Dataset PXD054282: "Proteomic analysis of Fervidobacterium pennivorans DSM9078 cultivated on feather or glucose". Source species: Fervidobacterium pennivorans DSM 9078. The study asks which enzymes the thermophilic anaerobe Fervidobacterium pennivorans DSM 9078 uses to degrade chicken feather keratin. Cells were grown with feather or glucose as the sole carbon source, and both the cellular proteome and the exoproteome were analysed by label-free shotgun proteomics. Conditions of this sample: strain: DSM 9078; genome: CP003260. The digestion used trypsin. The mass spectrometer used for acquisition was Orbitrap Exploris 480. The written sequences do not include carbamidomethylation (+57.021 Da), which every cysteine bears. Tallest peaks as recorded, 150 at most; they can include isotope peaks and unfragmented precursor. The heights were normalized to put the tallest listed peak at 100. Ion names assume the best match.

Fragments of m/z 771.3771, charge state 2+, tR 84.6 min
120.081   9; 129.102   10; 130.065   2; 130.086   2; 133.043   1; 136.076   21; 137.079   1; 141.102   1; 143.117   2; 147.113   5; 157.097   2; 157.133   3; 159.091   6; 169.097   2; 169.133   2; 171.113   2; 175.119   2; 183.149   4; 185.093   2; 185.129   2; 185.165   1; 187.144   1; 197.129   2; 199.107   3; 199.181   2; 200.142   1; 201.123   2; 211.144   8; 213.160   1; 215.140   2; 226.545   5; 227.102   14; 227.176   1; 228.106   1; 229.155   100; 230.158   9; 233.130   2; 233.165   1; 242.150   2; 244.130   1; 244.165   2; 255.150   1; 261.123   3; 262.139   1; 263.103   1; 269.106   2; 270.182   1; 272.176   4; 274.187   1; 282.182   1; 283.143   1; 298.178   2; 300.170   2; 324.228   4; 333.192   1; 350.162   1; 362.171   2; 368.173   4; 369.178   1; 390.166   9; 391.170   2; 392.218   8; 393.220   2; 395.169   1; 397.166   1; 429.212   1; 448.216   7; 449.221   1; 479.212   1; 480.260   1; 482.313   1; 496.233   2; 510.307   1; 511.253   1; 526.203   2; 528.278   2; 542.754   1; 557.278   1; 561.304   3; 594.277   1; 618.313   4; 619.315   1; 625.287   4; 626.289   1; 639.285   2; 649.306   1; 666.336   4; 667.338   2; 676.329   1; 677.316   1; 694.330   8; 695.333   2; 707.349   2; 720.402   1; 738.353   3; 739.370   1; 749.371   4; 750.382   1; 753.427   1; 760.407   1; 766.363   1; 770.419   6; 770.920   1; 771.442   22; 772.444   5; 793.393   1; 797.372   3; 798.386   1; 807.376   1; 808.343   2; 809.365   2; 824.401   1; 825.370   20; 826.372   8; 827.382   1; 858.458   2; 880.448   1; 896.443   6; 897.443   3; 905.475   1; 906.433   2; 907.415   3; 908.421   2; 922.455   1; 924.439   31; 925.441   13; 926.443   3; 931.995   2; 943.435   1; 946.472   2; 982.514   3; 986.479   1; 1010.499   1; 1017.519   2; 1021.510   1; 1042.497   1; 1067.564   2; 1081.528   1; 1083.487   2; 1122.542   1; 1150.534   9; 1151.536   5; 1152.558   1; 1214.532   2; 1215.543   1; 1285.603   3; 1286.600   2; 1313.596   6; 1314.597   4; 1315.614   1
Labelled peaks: 229.155 y2, 392.218 y3, 618.313 y5, 300.170 b2, 429.212 b3, 694.330 b5, 825.370 b6, 924.439 b7, 511.253 b8^2, 1150.534 b9, 1313.596 b10, 211.144 y2-H2O, 808.343 b6-NH3, 906.433 b7-H2O, 907.415 b7-NH3, 272.176 a2, 666.336 a5, 797.372 a6, 896.443 a7, 1122.542 a9, 1285.603 a10, 169.133 VP-CO internal, 197.129 VP internal, 199.107 PE-CO internal, 227.102 PE internal, 233.130 YP-CO internal, 261.123 YP internal, 269.106 HM internal, 368.173 HMV internal, 390.166 PEY internal, 395.169 EQH internal, 397.166 QHM internal, 496.233 QHMV internal, 526.203 EQHM internal, 136.076 imm(Y), 159.091 imm(W), 137.079 imm(Y) isotope, 228.106 PE internal isotope, 230.158 y2 isotope, 369.178 HMV internal isotope, 391.170 PEY internal isotope, 393.220 y3 isotope, 619.315 y5 isotope, 667.338 a5 isotope, 695.333 b5 isotope, 826.372 b6 isotope, 827.382 b6 2nd isotope, 897.443 a7 isotope, 908.421 b7-NH3 isotope, 925.441 b7 isotope, 926.443 b7 2nd isotope, 1151.536 b9 isotope, 1286.600 a10 isotope, 1314.597 b10 isotope
Interpretation: WLEQHMVPEYPL
Assignment confidence: near certain, 99%
Formula: C73H104N16O19S
Calculated mass: 1540.7384 Da
Matched intensity: 63%
Source protein: 2-oxoacid:ferredoxin oxidoreductase, beta subunit (Ferpe_0350, H9UAE8)
Organism: Fervidobacterium pennivorans
Precursor neutral mass: 1540.740 Da
Peptide ends: one end was not made by the enzyme